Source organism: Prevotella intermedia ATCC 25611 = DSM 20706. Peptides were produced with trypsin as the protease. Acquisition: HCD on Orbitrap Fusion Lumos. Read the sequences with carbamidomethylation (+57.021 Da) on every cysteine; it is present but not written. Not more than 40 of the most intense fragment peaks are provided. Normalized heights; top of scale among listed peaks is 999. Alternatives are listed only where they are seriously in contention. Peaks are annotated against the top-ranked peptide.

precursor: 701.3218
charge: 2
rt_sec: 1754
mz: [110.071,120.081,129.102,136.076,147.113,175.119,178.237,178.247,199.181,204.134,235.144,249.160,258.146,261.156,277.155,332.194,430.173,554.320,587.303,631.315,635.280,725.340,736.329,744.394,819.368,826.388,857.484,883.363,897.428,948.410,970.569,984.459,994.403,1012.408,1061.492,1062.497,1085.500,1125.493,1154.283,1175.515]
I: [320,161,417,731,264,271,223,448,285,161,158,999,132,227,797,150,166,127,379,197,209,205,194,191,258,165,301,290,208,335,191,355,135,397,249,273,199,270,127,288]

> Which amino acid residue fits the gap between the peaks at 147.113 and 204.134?
The residue mass of glycine (G) is 57.021, which matches the gap of 57.021.

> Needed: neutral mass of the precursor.
1400.629 Da, which is the difference m/z − 1.00728 multiplied by 2.

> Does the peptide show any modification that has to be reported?
Yes: oxidation on M5 and methylation on E8.

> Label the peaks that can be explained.
y1 +K 147.113 | y2 +G 204.134 | y3 +G 261.156 | y4 +A 332.194 | y6 +CE[Methyl] 635.280 | y7 +T 736.329 | y8 +M[Oxidation] 883.363 | y9 +E 1012.408 | y10 +I 1125.493 | b2 +LY 277.155 | y1-H2O 129.102 | y8-CH4SO 819.368 | y9-CH4SO 948.410 | y9-H2O 994.403 | y10-CH4SO 1061.492 | a2 249.160 | Y immonium 136.076 | y10-CH4SO 13C 1062.497

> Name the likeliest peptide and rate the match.
LYIEM[Oxidation]TCE[Methyl]AGGK
Reliability: 0.90

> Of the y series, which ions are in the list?
y1, y2, y3, y4, y6, y7, y8, y9 and y10.

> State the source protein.
UPF0597 protein CLI71_04110 (CLI71_04110, A0A2A6EGP1), residues 125 to 136 (shared; other genes: 11).

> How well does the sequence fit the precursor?
theoretical_mz=701.3231; error=-1.8 ppm.

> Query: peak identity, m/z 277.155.
Peak at m/z 277.155, assigned b2: the first 2 residues (LY), charge 1+.